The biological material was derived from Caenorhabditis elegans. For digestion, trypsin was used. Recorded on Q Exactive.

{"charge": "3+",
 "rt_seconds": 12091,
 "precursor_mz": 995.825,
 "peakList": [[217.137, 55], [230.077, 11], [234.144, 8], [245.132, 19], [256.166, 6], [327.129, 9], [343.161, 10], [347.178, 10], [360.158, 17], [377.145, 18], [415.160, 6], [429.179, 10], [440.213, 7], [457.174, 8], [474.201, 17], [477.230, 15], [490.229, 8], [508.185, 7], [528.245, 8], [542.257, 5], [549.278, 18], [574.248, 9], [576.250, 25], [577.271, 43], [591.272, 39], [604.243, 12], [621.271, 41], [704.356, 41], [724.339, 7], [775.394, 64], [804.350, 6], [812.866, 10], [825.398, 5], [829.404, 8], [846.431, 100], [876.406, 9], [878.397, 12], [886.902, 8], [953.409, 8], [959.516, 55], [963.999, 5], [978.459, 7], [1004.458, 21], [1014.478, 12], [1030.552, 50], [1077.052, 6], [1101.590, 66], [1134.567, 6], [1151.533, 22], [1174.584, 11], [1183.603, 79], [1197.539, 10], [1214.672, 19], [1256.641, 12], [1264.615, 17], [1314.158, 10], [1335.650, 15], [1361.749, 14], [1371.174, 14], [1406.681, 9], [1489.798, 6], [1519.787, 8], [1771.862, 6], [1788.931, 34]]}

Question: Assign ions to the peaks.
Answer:
234.14	y2 +SK
477.23	y4 +NE
591.27	y5 +N
704.36	y6 +L
775.39	y7 +A
846.43	y8 +A
959.52	y9 +I
1030.55	y10 +A
1101.59	y11 +A
1214.67	y12 +I
1361.75	y13 +F
1489.80	y14 +Q
1788.93	y17 +PMA
1077.05	y20^2 +NLH
1134.57	y21^2 +D
1256.64	y23^2 +FP
1371.17	y25^2 +DN
245.13	b2 +ML
360.16	b3 +D
474.20	b4 +N
621.27	b5 +F
1197.54	b10
812.87	b14^2
978.46	b17^2 +FIA
574.25	y5-17
829.40	y8-17
1174.58	y22-17^2
457.17	b4-17
604.24	b5-17
804.35	b14-17^2
217.14	a2
230.08	int. DN
256.17	int. IAA
327.13	int. PDN
343.16	int. LDN
377.15	int. DNF
440.21	int. PDNL
490.23	int. LDNF
577.27	int. PDNLH

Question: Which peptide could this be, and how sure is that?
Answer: MLDNFPDNLHPMAQFIAAIAALNNESK (prob. 0.99)

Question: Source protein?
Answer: Probable citrate synthase, mitochondrial (cts-1, P34575), residues 156 to 182.

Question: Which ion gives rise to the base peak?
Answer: m/z 846.431 is assigned as y8, that is, the last 8 residues (AALNNESK), charge 1+.